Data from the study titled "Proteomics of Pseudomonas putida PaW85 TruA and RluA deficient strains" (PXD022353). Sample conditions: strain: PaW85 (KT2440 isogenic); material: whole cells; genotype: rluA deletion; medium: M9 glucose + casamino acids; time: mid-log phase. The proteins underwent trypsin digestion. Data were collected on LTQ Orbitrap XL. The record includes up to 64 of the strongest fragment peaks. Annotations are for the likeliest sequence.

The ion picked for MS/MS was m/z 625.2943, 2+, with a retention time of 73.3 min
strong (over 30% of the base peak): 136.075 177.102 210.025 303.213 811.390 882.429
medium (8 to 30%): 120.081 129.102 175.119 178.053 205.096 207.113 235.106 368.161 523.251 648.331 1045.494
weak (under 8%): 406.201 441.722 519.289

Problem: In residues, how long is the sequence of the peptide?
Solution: Its length is 10 residues.

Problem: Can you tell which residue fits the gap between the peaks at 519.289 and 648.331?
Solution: With a residue mass of 129.043, glutamate (E) matches the gap of 129.042.

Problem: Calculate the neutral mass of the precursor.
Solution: It comes to 1248.574 Da, via (m/z − 1.00728) × 2.

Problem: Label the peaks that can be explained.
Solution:
175.119 y1 +R
303.213 y2 +K
519.289 y4 +TD
648.331 y5 +E
811.390 y6 +Y
406.201 y6^2+
882.429 y7 +A
441.722 y7^2+
1045.494 y8 +Y
523.251 y8^2+
205.096 b2 +GF
368.161 b3 +Y
177.102 a2
207.113 internal-YA-CO
235.106 internal-YA
120.081 imm F
136.075 imm Y

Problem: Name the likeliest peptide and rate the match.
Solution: GFYAYETDKR, confident

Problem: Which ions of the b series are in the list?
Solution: b2 and b3.